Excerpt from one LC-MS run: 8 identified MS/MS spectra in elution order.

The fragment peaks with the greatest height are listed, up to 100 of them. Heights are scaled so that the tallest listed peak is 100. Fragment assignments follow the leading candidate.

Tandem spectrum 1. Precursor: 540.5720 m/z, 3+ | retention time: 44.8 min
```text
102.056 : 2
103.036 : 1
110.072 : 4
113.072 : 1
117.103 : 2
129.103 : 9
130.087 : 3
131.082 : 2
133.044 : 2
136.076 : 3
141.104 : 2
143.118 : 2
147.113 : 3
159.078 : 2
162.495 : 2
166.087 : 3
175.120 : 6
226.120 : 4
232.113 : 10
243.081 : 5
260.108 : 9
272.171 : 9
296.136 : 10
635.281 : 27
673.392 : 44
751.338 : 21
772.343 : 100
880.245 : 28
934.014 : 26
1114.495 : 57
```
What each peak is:
y1	147.11
y5	635.28
y6	772.34
y10	1114.50
b2	260.11
y1-H2O	129.10
y1-NH3	130.09
a2	232.11
imm. E	102.06
imm. H	110.07
imm. C(cam)	133.04
Best hit: VC(cam)VM(ox)GDAVHC(cam)EQAK [strong, 90%]
Chemical formula: C64H106N20O23S3; Precursor mass error: +2.5 ppm

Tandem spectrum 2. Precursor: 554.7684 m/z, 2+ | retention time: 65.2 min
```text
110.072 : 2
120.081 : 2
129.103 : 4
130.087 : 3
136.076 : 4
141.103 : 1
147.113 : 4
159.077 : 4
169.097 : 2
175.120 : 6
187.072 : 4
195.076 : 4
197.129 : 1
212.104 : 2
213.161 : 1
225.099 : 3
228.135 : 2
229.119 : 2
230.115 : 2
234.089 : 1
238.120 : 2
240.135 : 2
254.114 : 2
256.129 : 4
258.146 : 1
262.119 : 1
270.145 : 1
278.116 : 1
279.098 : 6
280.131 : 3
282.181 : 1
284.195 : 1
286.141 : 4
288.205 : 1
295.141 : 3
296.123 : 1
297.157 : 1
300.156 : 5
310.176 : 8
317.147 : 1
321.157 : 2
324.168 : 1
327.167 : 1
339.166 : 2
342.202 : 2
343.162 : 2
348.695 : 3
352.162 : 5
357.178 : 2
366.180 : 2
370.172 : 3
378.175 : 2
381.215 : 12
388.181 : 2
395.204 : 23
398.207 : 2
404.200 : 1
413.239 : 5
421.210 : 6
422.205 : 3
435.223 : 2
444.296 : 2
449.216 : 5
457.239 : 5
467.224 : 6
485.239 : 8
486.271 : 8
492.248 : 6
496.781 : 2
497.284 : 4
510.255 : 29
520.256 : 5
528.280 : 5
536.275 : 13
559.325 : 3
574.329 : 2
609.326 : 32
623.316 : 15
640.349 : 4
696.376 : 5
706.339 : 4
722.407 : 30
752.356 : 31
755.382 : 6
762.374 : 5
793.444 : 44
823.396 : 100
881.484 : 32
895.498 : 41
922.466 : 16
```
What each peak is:
y1	175.12
y3	395.20
y5	623.32
y6	752.36
y7	823.40
y8	922.47
b2	187.07
b3	286.14
b4	357.18
y2-NH3	321.16
y3-NH3	378.18
b4-H2O	339.17
a2	159.08
a3	258.15
int VAE	300.16
int VAEL	413.24
imm. Y	136.08
Best hit: DAVAELDGYR [very strong, 99%]
Chemical formula: C47H73N13O18; Precursor mass error: +2.3 ppm
Likely also present: NPTALVEAYK, 2+, precursor 553.30. Ions: y1 147.11, b2 212.10, y2 310.18, y3 381.22, y4 510.26, y5 609.33, y6 722.41, y7 793.44

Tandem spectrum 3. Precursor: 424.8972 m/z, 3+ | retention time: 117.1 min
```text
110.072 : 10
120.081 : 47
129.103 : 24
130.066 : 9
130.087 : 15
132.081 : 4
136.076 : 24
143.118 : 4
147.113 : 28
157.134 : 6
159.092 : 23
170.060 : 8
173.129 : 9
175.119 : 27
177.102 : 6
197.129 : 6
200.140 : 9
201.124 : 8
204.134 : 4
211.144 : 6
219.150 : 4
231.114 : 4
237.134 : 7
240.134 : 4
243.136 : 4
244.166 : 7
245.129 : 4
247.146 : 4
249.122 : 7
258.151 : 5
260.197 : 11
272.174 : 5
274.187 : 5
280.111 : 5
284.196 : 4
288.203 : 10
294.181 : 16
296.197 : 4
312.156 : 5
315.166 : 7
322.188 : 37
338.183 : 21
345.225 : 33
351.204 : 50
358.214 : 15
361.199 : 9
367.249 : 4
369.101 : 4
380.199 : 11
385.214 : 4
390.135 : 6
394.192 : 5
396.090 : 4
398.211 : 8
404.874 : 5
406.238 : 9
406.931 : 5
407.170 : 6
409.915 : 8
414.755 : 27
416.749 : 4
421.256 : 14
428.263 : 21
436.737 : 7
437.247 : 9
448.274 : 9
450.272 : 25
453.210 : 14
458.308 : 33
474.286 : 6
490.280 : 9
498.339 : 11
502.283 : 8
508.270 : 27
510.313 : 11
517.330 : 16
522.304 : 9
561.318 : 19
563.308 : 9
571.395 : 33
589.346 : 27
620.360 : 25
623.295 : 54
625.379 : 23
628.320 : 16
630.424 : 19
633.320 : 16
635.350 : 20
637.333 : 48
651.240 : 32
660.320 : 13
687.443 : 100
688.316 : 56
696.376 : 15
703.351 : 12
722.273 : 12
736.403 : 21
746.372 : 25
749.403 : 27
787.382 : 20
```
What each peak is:
y1	147.11
y2	294.18
y3	351.20
y4	450.27
b3	322.19
b4	421.26
b5	522.30
b6	637.33
y1-H2O	129.10
y1-NH3	130.09
a2	157.13
int HVT	338.18
int HVTD	453.21
imm. H	110.07
imm. F	120.08
imm. W	159.09
Best hit: LAHVTDWVGFK [very strong, 99%]
Chemical formula: C61H89N15O15; Precursor mass error: +2.8 ppm

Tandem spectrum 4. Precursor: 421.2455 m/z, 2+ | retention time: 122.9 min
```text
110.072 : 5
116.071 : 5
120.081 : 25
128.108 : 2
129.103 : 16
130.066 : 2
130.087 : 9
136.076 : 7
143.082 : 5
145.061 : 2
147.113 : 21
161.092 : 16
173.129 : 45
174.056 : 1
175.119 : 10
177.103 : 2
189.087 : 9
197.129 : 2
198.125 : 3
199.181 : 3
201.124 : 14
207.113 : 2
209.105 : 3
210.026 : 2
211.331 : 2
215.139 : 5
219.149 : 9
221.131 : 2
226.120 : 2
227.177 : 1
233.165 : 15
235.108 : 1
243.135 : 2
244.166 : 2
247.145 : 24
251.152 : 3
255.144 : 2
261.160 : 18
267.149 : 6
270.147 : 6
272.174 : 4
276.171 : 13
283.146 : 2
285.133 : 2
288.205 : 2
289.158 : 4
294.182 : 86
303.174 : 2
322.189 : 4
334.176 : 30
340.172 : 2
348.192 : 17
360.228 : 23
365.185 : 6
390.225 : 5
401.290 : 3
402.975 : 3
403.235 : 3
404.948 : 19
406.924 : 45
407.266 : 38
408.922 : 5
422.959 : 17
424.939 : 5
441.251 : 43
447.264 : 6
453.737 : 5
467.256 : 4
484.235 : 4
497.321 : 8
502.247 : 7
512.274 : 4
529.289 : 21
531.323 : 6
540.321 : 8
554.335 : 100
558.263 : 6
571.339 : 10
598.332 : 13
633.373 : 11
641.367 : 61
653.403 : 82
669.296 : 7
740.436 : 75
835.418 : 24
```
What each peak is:
y1	147.11
y2	294.18
y3	407.27
y4	554.34
y5	653.40
y6	740.44
b2	189.09
y1-H2O	129.10
y1-NH3	130.09
y2-H2O	276.17
b3-H2O	270.15
a2	161.09
int VF-CO	219.15
int FL-CO	233.17
int VF	247.15
int FL	261.16
int SVF	334.18
int VFL	360.23
int SVFL	447.26
imm. F	120.08
Best hit: TSVFLFK [very strong, 99%]
Chemical formula: C42H64N8O10; Precursor mass error: +2.3 ppm

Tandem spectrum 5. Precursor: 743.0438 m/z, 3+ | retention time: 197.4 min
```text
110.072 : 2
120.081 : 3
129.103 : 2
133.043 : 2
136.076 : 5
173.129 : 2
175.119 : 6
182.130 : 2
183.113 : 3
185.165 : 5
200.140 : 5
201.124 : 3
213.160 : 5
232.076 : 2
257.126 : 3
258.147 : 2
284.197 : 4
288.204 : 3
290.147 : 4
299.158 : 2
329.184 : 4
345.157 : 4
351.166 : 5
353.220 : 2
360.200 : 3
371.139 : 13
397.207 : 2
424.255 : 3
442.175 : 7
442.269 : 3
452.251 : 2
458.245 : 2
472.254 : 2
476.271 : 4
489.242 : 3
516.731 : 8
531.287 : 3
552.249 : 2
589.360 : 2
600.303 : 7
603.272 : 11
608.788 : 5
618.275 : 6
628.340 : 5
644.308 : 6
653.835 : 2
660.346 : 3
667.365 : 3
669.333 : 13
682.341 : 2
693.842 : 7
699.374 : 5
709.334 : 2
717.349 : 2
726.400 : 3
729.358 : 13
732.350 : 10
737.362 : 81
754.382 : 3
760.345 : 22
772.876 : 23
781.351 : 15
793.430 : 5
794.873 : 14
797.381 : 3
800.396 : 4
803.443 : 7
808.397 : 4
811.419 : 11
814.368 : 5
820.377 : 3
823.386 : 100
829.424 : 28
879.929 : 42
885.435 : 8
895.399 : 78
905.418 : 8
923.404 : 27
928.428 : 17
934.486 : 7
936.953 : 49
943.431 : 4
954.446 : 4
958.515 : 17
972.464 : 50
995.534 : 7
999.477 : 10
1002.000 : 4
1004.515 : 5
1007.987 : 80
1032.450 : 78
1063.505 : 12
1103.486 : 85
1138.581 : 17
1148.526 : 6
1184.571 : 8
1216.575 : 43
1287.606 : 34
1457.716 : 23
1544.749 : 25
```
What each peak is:
y1	175.12
y2	290.15
y5	603.27
y11++	693.84
y12++	737.36
y13++	794.87
y14++	823.39
y15++	879.93
y16++	936.95
y17++	972.46
y18++	1007.99
b2	213.16
b3	284.20
y7-NH3	905.42
y16-NH3++	928.43
y18-NH3++	999.48
b5-NH3	452.25
a2	185.17
int AAN	257.13
imm. F	120.08
imm. Y	136.08
Best hit: VLAANLGDSGFFLYRPSEDR [very strong, 99%]
Chemical formula: C100H151N27O31; Precursor mass error: +1.2 ppm
Likely also present: QVC(cam)AILSGLALAHNYEEGQR, 3+, precursor 743.71. Ions: y3 360.20, y4 489.24, y6 781.35, b8 829.42, y7 895.40, y8 1032.45, y9 1103.49, y10 1216.58, y11 1287.61, y13 1457.72, y14 1544.75

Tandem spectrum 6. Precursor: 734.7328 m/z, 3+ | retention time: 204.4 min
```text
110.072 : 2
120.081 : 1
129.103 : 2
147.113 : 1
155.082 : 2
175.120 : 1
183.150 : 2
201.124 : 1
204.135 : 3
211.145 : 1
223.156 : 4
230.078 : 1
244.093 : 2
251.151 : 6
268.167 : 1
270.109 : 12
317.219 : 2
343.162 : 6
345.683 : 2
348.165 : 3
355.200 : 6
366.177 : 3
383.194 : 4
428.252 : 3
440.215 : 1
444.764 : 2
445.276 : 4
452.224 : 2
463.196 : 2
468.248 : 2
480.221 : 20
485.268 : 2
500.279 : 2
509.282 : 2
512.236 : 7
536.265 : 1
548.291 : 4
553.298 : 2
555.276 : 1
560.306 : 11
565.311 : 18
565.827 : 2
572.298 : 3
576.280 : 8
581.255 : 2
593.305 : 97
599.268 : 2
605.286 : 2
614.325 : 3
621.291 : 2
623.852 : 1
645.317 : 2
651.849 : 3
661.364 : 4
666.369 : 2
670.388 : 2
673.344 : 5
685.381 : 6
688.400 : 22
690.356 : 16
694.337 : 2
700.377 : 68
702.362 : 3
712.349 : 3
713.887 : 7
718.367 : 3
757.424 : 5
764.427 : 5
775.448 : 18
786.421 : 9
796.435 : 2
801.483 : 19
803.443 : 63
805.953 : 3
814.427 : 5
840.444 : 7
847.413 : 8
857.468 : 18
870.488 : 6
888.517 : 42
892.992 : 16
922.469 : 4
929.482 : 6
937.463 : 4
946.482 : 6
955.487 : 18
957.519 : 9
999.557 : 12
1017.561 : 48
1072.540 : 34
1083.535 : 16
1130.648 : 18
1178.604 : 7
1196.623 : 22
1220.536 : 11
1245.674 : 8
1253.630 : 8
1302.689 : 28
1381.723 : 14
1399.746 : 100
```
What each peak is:
y1	147.11
y2	204.14
y3	317.22
y4	445.28
y5	560.31
y6	688.40
y7	801.48
y8	888.52
y8++	444.76
y9	1017.56
y9++	509.28
y10	1130.65
y10++	565.83
y11	1245.67
y12	1302.69
y12++	651.85
y13	1399.75
y13++	700.38
b2	251.15
b3	366.18
b4	480.22
b5	593.31
b6	690.36
b6++	345.68
b7	803.44
b9	957.52
b10	1072.54
y1-H2O	129.10
y4-NH3	428.25
y6-H2O	670.39
y9-H2O	999.56
y9-H2O++	500.28
y13-H2O	1381.72
y15-H2O++	796.44
b3-H2O	348.17
b4-NH3	463.20
b5-NH3	576.28
b7-NH3	786.42
a2	223.16
a4	452.22
a5	565.31
a7	775.45
int PG	155.08
int LP-CO	183.15
int SL	201.12
int LP	211.15
int DN	230.08
int DQ	244.09
int LPG	268.17
int PGD	270.11
int LDN	343.16
int LPGD	383.19
int DNLP	440.22
int PGDIE	512.24
int PGDIES	599.27
imm. H	110.07
Best hit: HLDNLPLPGDIESLKDQLGK [very strong, 99%]
Chemical formula: C97H160N26O32; Precursor mass error: +3.3 ppm

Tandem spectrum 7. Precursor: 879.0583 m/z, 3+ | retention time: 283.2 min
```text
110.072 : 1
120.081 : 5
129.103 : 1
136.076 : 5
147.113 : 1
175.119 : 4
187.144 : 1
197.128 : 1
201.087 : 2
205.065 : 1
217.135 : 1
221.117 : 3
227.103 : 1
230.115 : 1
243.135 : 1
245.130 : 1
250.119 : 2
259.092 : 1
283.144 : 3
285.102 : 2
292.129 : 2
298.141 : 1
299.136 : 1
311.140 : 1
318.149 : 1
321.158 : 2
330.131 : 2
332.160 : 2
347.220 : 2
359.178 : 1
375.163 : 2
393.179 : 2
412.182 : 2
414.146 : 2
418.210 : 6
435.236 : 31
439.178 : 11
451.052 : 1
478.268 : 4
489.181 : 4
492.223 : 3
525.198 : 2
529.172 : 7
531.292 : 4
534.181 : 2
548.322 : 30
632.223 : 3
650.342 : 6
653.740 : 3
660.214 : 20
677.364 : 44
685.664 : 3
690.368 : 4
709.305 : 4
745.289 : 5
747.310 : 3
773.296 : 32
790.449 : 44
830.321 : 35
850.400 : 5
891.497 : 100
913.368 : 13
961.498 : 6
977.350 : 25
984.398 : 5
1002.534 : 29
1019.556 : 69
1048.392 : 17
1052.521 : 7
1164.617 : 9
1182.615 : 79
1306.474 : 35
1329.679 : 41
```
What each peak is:
y1	175.12
y3	435.24
y4	548.32
y5	677.36
y6	790.45
y7	891.50
y8	1019.56
y9	1182.62
y10	1329.68
b2	285.10
b3	414.15
b4	529.17
b5	660.21
b6	773.30
b7	830.32
b8	977.35
b8++	489.18
b9	1048.39
b11	1306.47
b11++	653.74
y2-NH3	321.16
y3-NH3	418.21
y4-NH3	531.29
y8-NH3	1002.53
y9-H2O	1164.62
b9-CH4SO	984.40
int AE	201.09
int GM(ox)	205.07
int QT	230.12
int LE	243.14
int EE	259.09
int FY-CO	283.14
int YQ	292.13
int FY	311.14
int IGM(ox)	318.15
int AEE	330.13
int YQT	393.18
imm. H	110.07
imm. F	120.08
imm. Y	136.08
Best hit: M(ox)HEDMIGM(ox)AEEFYQTLELPYR [very strong, 99%]
Chemical formula: C115H171N27O38S3; Precursor mass error: +3.4 ppm

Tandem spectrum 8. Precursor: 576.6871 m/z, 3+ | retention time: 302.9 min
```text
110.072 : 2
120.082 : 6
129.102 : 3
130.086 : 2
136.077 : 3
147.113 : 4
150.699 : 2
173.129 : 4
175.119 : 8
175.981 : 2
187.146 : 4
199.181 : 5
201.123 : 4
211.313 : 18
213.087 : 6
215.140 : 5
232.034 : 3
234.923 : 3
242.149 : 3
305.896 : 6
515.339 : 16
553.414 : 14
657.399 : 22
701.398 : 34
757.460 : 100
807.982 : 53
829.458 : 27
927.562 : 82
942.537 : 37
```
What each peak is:
y1	175.12
y4	515.34
y6	701.40
y8	927.56
y12++	657.40
y14++	757.46
y15++	807.98
b2	215.14
a2	187.15
int SL-CO	173.13
int SL	201.12
Best hit: ITSLSISVLLADAIRR [strong, 90%]
Chemical formula: C76H138N22O23; Precursor mass error: +5.2 ppm

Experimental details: Organisms in this study: Homo sapiens and Toxoplasma gondii RH. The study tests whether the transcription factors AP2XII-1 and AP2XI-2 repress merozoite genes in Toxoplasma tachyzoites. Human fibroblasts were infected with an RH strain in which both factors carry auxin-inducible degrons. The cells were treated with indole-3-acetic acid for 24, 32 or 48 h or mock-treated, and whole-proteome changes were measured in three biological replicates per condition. Recorded for this sample: strain: RH AP2XII-1 mAID / AP2XI-2 mAID; material: infected human foreskin fibroblast cells; genotype: AP2XII-1 and AP2XI-2 conditional double knockdown (auxin-inducible degron); treatment: indole-3-acetic acid (AP2 depletion); time: 48 h; medium: DMEM with 10% fetal bovine serum. Cleavage enzyme: trypsin. Measured on Q Exactive HF.